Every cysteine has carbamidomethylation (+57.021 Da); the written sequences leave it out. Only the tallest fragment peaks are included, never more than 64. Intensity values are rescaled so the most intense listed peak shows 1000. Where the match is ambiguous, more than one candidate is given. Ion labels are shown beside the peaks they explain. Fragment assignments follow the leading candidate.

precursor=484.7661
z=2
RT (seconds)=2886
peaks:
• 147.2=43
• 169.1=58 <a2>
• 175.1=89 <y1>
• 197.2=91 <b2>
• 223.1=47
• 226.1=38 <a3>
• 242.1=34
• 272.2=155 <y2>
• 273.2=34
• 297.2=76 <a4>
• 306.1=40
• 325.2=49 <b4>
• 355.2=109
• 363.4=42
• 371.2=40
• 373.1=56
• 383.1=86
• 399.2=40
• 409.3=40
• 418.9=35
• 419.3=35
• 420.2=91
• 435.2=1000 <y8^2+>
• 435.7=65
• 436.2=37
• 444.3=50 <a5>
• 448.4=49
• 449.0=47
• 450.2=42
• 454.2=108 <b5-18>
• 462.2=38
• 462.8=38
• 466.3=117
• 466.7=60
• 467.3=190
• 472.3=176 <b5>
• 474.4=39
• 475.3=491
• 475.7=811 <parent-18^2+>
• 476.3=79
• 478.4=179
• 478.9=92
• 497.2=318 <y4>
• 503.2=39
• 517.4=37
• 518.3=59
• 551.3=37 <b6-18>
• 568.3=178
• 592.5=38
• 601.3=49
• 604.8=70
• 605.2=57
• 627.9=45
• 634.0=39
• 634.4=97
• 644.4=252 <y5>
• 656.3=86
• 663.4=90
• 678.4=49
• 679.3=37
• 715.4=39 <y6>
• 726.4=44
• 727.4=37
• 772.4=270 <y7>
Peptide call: VPGAFPQPR
Reliability: almost certain
Modified residues: none | Theoretical neutral mass: 967.5240 Da | Error: -6.5 ppm | Matched intensity: 52% | Neutral mass: 967.518 Da | Order not shown by the fragments: P6-Q7

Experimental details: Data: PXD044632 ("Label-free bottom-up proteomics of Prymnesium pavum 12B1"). The sample is from Prymnesium parvum. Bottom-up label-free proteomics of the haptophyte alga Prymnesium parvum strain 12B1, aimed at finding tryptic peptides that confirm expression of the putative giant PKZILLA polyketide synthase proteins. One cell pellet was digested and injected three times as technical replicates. Sample conditions: strain: 12B1; material: lyophilized cell pellet; extract: tryptic peptides (urea/SDS lysate). Digestion of the proteins employed trypsin. MS2 spectra: CID, acquired on Orbitrap Fusion. Fragment m/z values are accurate only to about 0.5.